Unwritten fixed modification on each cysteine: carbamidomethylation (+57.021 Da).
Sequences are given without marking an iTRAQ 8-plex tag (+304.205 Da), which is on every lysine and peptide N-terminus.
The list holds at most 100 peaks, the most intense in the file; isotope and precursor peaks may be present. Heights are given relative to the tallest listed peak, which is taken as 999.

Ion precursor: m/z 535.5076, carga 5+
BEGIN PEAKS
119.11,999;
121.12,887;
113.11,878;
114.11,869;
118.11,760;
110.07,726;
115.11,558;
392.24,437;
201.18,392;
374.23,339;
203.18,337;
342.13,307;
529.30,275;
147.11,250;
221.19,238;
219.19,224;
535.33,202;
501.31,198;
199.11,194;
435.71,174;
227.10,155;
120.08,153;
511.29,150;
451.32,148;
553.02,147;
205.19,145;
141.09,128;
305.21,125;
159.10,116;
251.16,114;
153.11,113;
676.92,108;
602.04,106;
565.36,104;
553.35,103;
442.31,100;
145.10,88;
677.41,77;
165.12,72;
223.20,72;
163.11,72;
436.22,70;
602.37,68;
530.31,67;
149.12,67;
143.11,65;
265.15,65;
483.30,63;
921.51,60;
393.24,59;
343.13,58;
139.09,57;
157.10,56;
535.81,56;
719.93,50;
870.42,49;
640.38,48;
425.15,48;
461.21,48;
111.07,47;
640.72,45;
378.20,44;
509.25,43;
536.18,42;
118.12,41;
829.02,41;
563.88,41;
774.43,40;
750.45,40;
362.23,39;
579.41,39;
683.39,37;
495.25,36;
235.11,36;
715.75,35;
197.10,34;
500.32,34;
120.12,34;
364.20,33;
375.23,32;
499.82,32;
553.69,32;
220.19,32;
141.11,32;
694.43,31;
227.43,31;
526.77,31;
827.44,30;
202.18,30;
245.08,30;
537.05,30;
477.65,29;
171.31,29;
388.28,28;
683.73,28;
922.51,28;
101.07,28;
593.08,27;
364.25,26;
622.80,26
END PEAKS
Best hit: SHPEDFPEKDKK
Posterior probability: 99%
Mods: only the fixed ones
Formula: C92[13C]28H193N29[15N]4O34
Precursor error: -7.2 ppm
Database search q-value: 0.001
Species: Capra hircus
Precursor neutral mass: 2672.502 Da
Stretches of unproven order: P7-E8
Explained peaks: 119.11 [tag reporter], 121.12 [tag reporter], 113.11 [tag reporter], 114.11 [tag reporter], 118.11 [tag reporter], 110.07 [H immonium], 115.11 [tag reporter], 392.24 [b1], 342.13 [internal-PED], 529.30 [b2], 501.31 [a2], 435.71 [b5^2], 511.29 [b2-H2O], 451.32 [y1], 553.02 [y6^3], 602.04 [y7^3], 553.35 [y6^3+i], 442.31 [y2^2], 436.22 [b5^2+i], 530.31 [b2+i], 265.15 [b2^2], 393.24 [b1+i], 343.13 [internal-PED+i], 870.42 [b5], 640.38 [y8^3], 111.07 [H immonium+i], 640.72 [y8^3+i], 378.20 [b4^2], 509.25 [b6^2], 118.12 [tag reporter], 829.02 [y6^2], 683.39 [y9^3], 715.75 [y10^3], 500.32 [y3^2+i], 120.12 [tag reporter], 499.82 [y3^2], 553.69 [y6^3+2i], 477.65 [y4^3], 683.73 [y9^3+i]

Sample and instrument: The sample comes from Capra hircus. Sample details: strain: Anhui white goat; material: ovary; itraq mix: prepubertal and pubertal ovaries. Proteolytic enzyme: trypsin. Note that the instrument was Q Exactive HF.